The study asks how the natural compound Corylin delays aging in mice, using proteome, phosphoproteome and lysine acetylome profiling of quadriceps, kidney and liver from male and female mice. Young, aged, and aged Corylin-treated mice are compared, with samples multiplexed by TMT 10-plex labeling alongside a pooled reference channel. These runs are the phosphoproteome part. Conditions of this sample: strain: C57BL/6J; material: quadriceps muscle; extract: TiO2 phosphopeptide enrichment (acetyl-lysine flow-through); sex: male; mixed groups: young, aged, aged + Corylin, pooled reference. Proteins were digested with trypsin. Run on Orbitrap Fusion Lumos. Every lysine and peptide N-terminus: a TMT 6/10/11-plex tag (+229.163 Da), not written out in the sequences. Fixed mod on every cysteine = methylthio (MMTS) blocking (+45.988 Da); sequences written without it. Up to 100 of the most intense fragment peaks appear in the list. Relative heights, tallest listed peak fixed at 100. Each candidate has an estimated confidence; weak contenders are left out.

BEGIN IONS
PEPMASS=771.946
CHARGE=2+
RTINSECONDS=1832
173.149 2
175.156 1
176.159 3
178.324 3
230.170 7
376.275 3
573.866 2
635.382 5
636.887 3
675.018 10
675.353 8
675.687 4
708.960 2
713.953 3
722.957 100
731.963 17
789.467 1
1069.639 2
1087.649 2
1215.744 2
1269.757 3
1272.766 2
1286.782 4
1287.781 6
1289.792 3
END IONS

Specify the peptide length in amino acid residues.
Length: 7 residues.

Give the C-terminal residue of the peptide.
Lysine, i.e. K.

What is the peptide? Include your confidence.
  S[Phospho]KGNLEK [98%]

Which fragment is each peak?
mz,ion
230.170,whole tag
376.275,y1
573.866,y6^2
722.957,prec-98^2
789.467,y5
1069.639,b6-98

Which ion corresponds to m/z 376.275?
The peak at m/z 376.275 comes from y1, that is, the last residue (K), charge 1+.

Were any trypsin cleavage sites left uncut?
1 found, after K2.

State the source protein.
Myosin-1 (Myh1, Q5SX40), residues 1248 to 1254.